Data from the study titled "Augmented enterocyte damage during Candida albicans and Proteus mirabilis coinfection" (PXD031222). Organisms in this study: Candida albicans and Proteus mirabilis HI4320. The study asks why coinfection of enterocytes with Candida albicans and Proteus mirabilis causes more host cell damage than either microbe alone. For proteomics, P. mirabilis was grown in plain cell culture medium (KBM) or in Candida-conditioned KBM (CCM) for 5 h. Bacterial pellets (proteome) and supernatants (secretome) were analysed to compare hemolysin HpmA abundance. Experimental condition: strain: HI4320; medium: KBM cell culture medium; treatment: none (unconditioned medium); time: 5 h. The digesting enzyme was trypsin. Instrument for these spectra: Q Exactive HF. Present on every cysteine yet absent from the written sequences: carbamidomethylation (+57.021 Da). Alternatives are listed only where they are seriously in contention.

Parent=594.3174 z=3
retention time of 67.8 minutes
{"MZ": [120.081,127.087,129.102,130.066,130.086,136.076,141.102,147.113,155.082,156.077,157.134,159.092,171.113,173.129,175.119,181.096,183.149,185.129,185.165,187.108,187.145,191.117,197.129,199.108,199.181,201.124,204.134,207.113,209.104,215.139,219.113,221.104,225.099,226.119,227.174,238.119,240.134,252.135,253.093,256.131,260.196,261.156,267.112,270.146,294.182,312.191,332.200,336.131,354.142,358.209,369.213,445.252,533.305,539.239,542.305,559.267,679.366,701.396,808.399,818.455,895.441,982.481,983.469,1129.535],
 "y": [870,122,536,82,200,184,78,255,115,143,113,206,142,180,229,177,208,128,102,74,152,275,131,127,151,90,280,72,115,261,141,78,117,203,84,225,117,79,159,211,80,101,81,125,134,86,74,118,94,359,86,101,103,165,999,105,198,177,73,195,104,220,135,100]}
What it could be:
#1 VGPTLIAFSSEHPGAAAR - 0.90
Modifications: none
Monoisotopic mass: 1779.9268 Da
Share of listed intensity explained: 42%
Cleavages seen: 8 of 17
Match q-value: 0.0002
Protein match: Large ribosomal subunit protein uL10 (rplJ, B4EYV1)
Peptide ends: one end was not made by the enzyme
Residues the ladder does not order: V1-A7, G14-A17
Peak identities: y_6 at 542.305; imm. F at 120.081; a_2 at 129.102; y_1 at 175.119; GPT-H2O internal at 238.119; y_10 at 982.481; GPT internal at 256.131; PGA internal at 226.119; y_7 at 679.366; PTL-H2O internal at 294.182; SEH-H2O internal at 336.131; y_9 at 895.441; y_5 at 445.252; y_11 at 1129.535; SEH internal at 354.142; PTL internal at 312.191; GPTL internal at 369.213; IAF internal at 332.200; y_8 at 808.399